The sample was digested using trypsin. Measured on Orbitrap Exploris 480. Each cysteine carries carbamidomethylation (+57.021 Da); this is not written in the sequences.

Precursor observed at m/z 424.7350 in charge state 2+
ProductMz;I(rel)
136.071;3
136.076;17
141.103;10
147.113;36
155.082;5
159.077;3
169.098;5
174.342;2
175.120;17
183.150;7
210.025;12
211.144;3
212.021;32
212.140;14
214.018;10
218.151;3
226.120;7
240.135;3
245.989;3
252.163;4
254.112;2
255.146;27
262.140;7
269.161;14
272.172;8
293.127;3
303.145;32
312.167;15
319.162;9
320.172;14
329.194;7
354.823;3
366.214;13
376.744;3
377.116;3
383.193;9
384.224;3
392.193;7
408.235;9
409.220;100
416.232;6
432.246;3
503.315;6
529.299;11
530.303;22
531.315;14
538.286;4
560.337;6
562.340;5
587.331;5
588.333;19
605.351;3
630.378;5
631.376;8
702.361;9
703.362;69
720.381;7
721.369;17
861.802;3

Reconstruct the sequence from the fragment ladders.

Precursor m/z 424.7350, charge 2+, neutral mass 847.455 Da.

From the C-terminus, the y series, with water plus one proton (19.018) as its origin:
y1 147.113: +128.095 = K
y2 262.140: +115.027 = D
y3 319.162: +57.022 = G
y4 432.246: +113.084 = L/I
y5 529.299: +97.053 = P
Last y ion to MH+: 319.16 = a gap that could be R + Y

The b-ion series, read from the N-terminus, with a start of 1.007 (one proton):
b2 320.172: +319.165 = a gap that could be R + Y
b? 587.331: +267.159 = a gap, left open
b? 702.361: +115.030 = D
From the last b ion up to MH+ less water: 128.09 = K

Sequence with mass gaps: <gap 319.165>PLGDK. L = Leu or Ile.

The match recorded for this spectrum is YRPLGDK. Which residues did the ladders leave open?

319.165 = YR (calculated 319.164)
The whole peptide comes to 847.455 Da, against 847.455 measured.

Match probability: 99%
Peaks accounted for:
147.113,y(1)
303.145,b(2)-NH3
136.076,imm(Y)
320.172,b(2)
529.299,y(5)
702.361,b(6)
319.162,y(3)
383.193,PLGD internal
262.140,y(2)
587.331,b(5)
432.246,y(4)